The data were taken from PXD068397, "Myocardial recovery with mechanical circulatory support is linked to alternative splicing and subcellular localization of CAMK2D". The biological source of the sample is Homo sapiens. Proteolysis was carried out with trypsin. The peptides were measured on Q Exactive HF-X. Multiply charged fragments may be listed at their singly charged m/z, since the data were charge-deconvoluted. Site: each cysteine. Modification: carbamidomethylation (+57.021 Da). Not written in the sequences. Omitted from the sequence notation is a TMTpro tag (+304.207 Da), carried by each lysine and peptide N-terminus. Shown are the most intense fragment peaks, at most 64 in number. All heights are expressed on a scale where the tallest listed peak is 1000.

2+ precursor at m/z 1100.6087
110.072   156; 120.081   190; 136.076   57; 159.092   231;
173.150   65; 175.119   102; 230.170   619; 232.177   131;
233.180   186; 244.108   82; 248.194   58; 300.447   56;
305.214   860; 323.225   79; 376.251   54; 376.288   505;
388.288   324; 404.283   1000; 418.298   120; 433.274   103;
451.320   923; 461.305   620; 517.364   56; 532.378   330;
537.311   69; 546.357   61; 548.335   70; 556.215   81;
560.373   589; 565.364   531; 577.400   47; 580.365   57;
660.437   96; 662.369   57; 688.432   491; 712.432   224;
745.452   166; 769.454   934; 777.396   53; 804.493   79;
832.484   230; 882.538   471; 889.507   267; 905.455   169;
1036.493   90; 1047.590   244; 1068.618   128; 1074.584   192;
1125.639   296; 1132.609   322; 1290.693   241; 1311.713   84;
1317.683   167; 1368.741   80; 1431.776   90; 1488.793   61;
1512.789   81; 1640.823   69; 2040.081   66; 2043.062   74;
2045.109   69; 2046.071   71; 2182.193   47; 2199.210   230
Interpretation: VGVQGSGWGWLGFNK
Estimated probability: 0.99
Precursor error: -2.6 ppm
Share of listed intensity explained: 70%
Bond coverage: 14 of 14
Source protein: Superoxide dismutase [Mn], mitochondrial (SOD2, P04179)
Organism: Homo sapiens
Neutral mass: 2199.203 Da
Cleavage: one end was not made by the enzyme
Residues the ladder does not order: none
What each peak is:
120.081  imm F
159.092  imm W
244.108  int GW
305.214  tag ion
376.288  a1+
404.283  b1+
451.320  y1+
461.305  b2+
532.378  a3+
548.335  y2-NH3+
560.373  b3+
565.364  y2+
660.437  a4+
688.432  b4+
712.432  y3+
745.452  b5+
769.454  y4+
804.493  a6+
832.484  b6+
882.538  y5+
889.507  b7+
1068.618  y6+
1125.639  y7+
1132.609  b9+
1311.713  y8+
1368.741  y9+
1431.776  b11+
1488.793  b12+
1512.789  y11+